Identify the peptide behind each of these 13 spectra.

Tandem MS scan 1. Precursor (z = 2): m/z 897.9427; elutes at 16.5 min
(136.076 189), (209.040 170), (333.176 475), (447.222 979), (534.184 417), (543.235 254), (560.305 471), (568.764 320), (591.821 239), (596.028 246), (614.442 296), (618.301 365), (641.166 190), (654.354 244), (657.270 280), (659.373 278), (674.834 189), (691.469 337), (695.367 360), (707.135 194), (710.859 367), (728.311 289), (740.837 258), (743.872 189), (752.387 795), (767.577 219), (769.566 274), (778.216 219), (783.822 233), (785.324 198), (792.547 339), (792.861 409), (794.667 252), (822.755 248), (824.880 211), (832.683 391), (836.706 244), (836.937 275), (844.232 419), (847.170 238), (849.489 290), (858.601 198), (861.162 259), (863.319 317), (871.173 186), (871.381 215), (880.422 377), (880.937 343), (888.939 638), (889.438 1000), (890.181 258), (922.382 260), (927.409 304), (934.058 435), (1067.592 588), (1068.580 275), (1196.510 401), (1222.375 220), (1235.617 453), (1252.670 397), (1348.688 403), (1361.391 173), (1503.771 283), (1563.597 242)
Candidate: YQGGHNAGHTLVINGEK [99%]
Elemental formula: C77H119N25O25
Backbone bonds with an ion: 12 of 16
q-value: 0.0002
Fragment ions:
- 333.176: y3 +GEK
- 447.222: y4 +N
- 560.305: y5 +I
- 659.373: y6 +V
- 1067.592: y10
- 1252.670: y12 +NA
- 695.367: y13++ +H
- 1503.771: y15 +GG
- 752.387: y15++
- 543.235: b5
- 657.270: b6 +N
- 728.311: b7 +A
- 785.324: b8 +G
- 922.382: b9 +H
- 568.764: b11++ +TL
- 618.301: b12++ +V
- 1348.688: b13 +I
- 674.834: b13++
- 824.880: b16++ +NGE
- 1235.617: y12-NH3
- 743.872: y15-NH3++
- 888.939: parent-H2O++
- 889.438: parent-NH3++
- 136.076: imm Y

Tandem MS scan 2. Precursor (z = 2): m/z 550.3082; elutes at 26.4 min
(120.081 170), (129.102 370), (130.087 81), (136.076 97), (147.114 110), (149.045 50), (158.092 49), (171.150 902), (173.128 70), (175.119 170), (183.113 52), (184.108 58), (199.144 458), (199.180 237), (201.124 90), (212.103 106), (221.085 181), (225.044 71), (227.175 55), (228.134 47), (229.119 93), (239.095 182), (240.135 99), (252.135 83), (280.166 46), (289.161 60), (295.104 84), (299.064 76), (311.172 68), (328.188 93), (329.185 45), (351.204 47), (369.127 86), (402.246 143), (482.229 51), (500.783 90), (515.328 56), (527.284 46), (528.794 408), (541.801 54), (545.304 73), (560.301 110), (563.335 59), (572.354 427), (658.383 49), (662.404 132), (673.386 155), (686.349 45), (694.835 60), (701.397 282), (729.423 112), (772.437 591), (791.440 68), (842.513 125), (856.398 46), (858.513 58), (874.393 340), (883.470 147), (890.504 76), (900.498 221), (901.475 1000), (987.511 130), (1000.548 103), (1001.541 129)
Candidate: VVEAEGLINR [99%]
Elemental formula: C47H82N14O16
Backbone bonds with an ion: 9 of 9
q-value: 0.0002
Fragment ions:
- 175.119: y1 +R
- 289.161: y2 +N
- 402.246: y3 +I
- 515.328: y4 +L
- 572.354: y5 +G
- 701.397: y6 +E
- 351.204: y6++
- 772.437: y7 +A
- 901.475: y8 +E
- 1000.548: y9 +V
- 500.783: y9++
- 199.144: b2 +VV
- 328.188: b3 +E
- 158.092: y1-NH3
- 883.470: y8-H2O
- 171.150: a2
- 541.801: parent-NH3++
- 199.180: internal LI-CO
- 201.124: internal VE-CO
- 227.175: internal LI
- 228.134: internal IN
- 229.119: internal VE

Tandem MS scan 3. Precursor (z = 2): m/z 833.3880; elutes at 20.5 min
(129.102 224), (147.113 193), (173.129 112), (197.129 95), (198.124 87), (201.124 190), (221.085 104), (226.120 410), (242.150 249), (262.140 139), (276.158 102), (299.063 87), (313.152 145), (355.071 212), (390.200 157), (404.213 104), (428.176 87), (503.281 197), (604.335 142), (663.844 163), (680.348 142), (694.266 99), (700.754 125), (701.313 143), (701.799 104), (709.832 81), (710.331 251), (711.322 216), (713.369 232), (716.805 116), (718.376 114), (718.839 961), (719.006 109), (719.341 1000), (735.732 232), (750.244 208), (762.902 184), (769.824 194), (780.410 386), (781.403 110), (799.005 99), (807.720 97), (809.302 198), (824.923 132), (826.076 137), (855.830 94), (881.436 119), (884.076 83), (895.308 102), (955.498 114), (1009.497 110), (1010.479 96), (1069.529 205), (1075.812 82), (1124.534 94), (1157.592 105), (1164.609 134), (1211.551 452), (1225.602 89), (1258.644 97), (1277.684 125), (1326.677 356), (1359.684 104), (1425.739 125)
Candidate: LDPESDQYNSLQEK [95%]
Elemental formula: C70H108N18O29
Backbone bonds with an ion: 10 of 13
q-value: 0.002
Fragment ions:
- 147.113: y1 +K
- 276.158: y2 +E
- 404.213: y3 +Q
- 604.335: y5 +SL
- 718.376: y6 +N
- 881.436: y7 +Y
- 1009.497: y8 +Q
- 1124.534: y9 +D
- 1211.551: y10 +S
- 719.341: y12++ +PE
- 129.102: y1-H2O
- 710.331: y12-H2O++
- 201.124: a2

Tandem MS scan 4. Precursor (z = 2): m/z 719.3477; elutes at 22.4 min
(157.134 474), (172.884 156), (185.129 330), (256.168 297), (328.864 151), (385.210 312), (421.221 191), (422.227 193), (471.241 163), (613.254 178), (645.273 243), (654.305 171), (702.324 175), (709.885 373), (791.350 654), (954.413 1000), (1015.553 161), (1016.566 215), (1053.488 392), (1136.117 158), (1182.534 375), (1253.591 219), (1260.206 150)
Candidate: ALAEVYGSADGQEK [90%]
Elemental formula: C61H96N16O24
Backbone bonds with an ion: 5 of 13
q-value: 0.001
Fragment ions:
- 791.350: y8
- 954.413: y9 +Y
- 1053.488: y10 +V
- 1182.534: y11 +E
- 185.129: b2 +AL
- 256.168: b3 +A
- 385.210: b4 +E
- 157.134: a2

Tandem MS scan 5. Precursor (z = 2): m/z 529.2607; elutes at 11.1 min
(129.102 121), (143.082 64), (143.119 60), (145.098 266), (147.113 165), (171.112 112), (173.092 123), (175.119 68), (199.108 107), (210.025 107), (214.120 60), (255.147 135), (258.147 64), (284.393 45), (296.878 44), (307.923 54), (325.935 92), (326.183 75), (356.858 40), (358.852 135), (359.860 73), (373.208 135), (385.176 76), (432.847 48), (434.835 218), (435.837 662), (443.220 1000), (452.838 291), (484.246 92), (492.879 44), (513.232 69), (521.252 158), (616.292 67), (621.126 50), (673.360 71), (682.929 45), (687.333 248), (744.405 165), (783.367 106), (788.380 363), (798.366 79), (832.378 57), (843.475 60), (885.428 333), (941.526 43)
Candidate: TAPTADQPEK [99%]
Elemental formula: C44H72N12O18
Backbone bonds with an ion: 6 of 9
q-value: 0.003
Fragment ions:
- 147.113: y1 +K
- 373.208: y3 +PE
- 616.292: y5 +DQ
- 687.333: y6 +A
- 788.380: y7 +T
- 885.428: y8 +P
- 443.220: y8++
- 173.092: b2 +TA
- 129.102: y1-H2O
- 258.147: y2-H2O
- 484.246: y4-NH3
- 145.098: a2
- 171.112: internal PT-CO
- 199.108: internal PT
- 513.232: internal PTADQ

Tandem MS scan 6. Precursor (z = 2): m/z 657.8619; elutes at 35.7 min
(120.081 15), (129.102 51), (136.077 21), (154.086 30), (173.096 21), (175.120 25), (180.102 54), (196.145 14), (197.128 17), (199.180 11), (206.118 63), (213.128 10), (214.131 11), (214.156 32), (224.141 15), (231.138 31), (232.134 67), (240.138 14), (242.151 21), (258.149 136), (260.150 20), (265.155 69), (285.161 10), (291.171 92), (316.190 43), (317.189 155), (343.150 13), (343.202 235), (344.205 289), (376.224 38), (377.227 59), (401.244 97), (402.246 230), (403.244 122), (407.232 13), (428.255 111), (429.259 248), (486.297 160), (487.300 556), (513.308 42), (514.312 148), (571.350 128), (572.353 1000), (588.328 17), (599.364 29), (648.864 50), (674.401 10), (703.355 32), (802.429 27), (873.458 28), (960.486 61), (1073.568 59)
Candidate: QLLSAVDYIHR [90%]
Elemental formula: C59H95N17O17
Backbone bonds with an ion: 7 of 10
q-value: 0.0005
Fragment ions:
- 175.120: y1 +R
- 588.328: y4 +YIH
- 703.355: y5 +D
- 802.429: y6 +V
- 873.458: y7 +A
- 960.486: y8 +S
- 1073.568: y9 +L
- 242.151: b2 +QL
- 513.308: b5 +LSA
- 224.141: b2-H2O
- 214.156: a2
- 648.864: parent-H2O++
- 136.077: imm Y

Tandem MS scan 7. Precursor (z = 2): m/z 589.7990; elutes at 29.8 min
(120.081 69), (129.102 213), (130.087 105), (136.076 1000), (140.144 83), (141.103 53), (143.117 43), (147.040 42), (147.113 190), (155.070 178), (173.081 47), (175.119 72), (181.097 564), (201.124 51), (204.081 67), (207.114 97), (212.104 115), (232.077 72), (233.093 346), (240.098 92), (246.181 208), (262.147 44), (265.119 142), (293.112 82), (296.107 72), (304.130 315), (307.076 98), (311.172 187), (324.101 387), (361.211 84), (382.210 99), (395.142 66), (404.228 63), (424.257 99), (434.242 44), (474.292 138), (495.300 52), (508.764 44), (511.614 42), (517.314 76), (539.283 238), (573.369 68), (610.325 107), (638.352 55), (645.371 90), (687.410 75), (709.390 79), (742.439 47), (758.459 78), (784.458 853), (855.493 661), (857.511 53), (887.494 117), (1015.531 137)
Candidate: YC(+57.02)APNVIDVK [99%]
Elemental formula: C52H83N13O16S
Backbone bonds with an ion: 9 of 9
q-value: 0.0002
Fragment ions:
- 147.113: y1 +K
- 246.181: y2 +V
- 361.211: y3 +D
- 474.292: y4 +I
- 573.369: y5 +V
- 687.410: y6 +N
- 784.458: y7 +P
- 855.493: y8 +A
- 1015.531: y9 +C(+57.02)
- 324.101: b2 +YC(+57.02)
- 395.142: b3 +A
- 129.102: y1-H2O
- 130.087: y1-NH3
- 296.107: a2
- 204.081: internal C(+57.02)A-CO
- 212.104: internal PN
- 232.077: internal C(+57.02)A
- 311.172: internal PNV
- 382.210: internal APNV
- 424.257: internal PNVI
- 539.283: internal PNVID
- 638.352: internal PNVIDV
- 136.076: imm Y

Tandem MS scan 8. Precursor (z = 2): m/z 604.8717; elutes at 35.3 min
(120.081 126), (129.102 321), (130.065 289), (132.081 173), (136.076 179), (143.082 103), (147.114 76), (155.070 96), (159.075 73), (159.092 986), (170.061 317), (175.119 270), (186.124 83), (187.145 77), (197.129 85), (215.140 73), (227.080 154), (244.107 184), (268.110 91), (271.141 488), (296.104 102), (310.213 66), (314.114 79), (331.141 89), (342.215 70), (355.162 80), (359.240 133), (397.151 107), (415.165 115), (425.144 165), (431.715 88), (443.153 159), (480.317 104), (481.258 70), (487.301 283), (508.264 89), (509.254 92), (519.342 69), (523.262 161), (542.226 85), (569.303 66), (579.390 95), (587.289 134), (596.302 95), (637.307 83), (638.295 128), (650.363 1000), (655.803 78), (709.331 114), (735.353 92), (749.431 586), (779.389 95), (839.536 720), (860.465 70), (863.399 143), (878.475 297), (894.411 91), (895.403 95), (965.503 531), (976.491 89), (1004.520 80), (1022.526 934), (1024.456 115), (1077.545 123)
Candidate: AAQVPLVVAVNK [90%]
Elemental formula: C55H97N15O15
Backbone bonds with an ion: 4 of 11
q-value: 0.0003
Fragment ions:
- 147.114: y1 +K
- 839.536: y8
- 143.082: b2 +AA
- 271.141: b3 +Q
- 129.102: y1-H2O
- 342.215: y3-H2O

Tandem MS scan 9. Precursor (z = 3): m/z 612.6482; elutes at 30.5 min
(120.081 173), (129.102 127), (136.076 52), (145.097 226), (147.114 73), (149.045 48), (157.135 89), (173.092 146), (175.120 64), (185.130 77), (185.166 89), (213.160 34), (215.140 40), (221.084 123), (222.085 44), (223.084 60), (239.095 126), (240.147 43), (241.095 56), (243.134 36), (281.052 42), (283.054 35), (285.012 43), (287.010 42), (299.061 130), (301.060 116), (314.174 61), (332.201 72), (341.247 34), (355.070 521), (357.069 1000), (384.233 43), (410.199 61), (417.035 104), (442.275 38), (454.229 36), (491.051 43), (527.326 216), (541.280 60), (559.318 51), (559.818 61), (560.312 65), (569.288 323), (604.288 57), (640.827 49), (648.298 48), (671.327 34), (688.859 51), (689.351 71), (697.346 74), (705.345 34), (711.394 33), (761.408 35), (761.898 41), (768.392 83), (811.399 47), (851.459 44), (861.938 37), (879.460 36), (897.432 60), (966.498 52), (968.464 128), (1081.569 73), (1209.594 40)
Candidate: IAELEAQLAEAQQHER [99%]
Elemental formula: C77H126N24O28
Backbone bonds with an ion: 13 of 15
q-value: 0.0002
Fragment ions:
- 175.120: y1 +R
- 569.288: y4 +QHE
- 697.346: y5 +Q
- 768.392: y6 +A
- 897.432: y7 +E
- 968.464: y8 +A
- 1081.569: y9 +L
- 541.280: y9++
- 1209.594: y10 +Q
- 640.827: y11++ +A
- 705.345: y12++ +E
- 761.898: y13++ +L
- 861.938: y15++ +AE
- 185.130: b2 +IA
- 314.174: b3 +E
- 851.459: b8-NH3
- 157.135: a2

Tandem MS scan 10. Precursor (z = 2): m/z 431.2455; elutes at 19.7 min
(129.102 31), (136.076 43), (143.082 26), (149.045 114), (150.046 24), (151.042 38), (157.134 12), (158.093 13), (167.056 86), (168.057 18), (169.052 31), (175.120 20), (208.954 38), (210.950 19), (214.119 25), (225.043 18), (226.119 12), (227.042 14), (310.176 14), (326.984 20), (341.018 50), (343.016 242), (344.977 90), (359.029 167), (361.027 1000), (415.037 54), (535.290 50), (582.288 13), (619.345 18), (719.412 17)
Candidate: AAALPQYK [90%]
Elemental formula: C40H64N10O11
Backbone bonds with an ion: 4 of 7
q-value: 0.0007
Fragment ions:
- 310.176: y2 +YK
- 535.290: y4 +PQ
- 719.412: y6 +AL
- 143.082: b2 +AA
- 214.119: b3 +A
- 129.102: y1-H2O
- 136.076: imm Y

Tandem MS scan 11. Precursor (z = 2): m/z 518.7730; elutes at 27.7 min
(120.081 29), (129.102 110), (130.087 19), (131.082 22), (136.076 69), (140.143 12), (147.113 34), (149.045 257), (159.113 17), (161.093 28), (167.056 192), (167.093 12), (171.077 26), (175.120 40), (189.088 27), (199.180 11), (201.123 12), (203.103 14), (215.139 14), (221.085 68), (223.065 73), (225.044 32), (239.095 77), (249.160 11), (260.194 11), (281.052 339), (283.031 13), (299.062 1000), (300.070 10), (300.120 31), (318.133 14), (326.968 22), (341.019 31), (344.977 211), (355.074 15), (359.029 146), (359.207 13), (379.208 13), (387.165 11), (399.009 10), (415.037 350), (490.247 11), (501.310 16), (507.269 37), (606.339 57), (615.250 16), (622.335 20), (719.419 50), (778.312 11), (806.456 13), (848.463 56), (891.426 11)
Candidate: STELVQGFR [90%]
Elemental formula: C45H73N13O15
Backbone bonds with an ion: 6 of 8
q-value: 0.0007
Fragment ions:
- 175.120: y1 +R
- 379.208: y3 +GF
- 507.269: y4 +Q
- 606.339: y5 +V
- 719.419: y6 +L
- 848.463: y7 +E
- 189.088: b2 +ST
- 318.133: b3 +E
- 490.247: y4-NH3
- 171.077: b2-H2O
- 300.120: b3-H2O
- 161.093: a2
- 120.081: imm F

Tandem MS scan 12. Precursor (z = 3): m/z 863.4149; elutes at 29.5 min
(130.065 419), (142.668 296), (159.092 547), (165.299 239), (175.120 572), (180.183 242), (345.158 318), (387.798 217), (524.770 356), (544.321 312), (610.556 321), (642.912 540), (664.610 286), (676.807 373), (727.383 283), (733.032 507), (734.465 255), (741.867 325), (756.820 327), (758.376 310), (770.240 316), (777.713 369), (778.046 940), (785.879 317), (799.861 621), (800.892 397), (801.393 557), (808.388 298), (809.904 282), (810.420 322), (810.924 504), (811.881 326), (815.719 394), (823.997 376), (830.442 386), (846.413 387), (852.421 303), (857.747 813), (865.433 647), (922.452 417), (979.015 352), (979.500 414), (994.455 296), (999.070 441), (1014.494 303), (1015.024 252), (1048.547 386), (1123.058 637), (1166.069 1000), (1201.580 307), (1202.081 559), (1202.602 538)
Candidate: WASSEALDKHNETAHFQQFVSR [90%]
Elemental formula: C114H166N34O36
Backbone bonds with an ion: 7 of 21
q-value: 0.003
Fragment ions:
- 175.120: y1 +R
- 1048.547: y8
- 524.770: y8++
- 800.892: y13++
- 922.452: y15++ +DK
- 1166.069: y20++
- 777.713: y20+++
- 1201.580: y21++ +A
- 801.393: y21+++
- 345.158: b3 +WAS
- 1202.602: y10-H2O
- 857.747: parent-NH3+++
- 159.092: imm W
- 778.046: y20+++ iso1
- 1202.081: y21++ iso1

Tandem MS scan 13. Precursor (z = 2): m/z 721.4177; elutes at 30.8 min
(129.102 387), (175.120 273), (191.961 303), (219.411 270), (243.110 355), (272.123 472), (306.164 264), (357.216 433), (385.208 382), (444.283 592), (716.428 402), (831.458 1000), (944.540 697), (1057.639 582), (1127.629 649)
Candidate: VGDILIDGSKPLSK [90%]
Elemental formula: C64H112N16O21
Backbone bonds with an ion: 6 of 13
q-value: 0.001
Fragment ions:
- 444.283: y4
- 716.428: y7 +GSK
- 831.458: y8 +D
- 944.540: y9 +I
- 272.123: b3 +VGD
- 385.208: b4 +I
- 129.102: a2
- 357.216: a4

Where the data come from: Enzyme: trypsin. Data were collected with HCD fragmentation on LTQ Orbitrap Elite.